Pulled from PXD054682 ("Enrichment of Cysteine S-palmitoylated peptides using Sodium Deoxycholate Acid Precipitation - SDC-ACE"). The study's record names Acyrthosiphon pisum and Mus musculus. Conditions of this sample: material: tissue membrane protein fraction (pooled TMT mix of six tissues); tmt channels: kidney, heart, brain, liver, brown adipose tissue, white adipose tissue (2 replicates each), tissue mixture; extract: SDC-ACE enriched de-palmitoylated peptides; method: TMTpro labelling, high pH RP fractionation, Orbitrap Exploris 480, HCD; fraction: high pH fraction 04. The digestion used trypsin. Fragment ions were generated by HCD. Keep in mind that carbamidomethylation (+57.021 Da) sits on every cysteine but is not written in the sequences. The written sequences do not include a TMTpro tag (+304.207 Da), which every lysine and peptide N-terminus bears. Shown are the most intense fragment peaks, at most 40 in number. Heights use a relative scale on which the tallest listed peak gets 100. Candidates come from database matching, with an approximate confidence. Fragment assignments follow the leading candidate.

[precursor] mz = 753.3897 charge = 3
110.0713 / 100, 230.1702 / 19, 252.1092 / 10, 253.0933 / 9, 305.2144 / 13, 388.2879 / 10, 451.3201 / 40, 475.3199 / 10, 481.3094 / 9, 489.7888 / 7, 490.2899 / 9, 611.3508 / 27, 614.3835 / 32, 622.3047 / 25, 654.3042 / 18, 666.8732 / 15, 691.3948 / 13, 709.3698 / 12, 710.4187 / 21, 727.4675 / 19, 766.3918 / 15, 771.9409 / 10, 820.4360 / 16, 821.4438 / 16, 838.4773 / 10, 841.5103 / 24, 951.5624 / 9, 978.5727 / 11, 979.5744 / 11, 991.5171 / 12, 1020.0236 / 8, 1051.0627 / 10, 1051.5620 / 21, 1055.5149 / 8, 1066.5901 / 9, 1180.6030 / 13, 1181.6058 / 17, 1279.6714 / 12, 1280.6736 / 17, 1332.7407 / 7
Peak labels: 451.3201 -> y1, 611.3508 -> y2, 710.4187 -> y3, 838.4773 -> y4, 951.5624 -> y5, 1066.5901 -> y6, 1055.5149 -> b6, 654.3042 -> b8(2+), 821.4438 -> y4-NH3, 991.5171 -> b6-CH4SO, 110.0713 -> imm. H, 305.2144 -> cleaved tag
Best hit: M[Oxidation]FVNNEHDLQVCK
P(correct): 99%
Chemical formula: C85[13C]14H158N22[15N]4O29S2 | Share of listed intensity explained: 42% | Cleavages seen: 7 of 12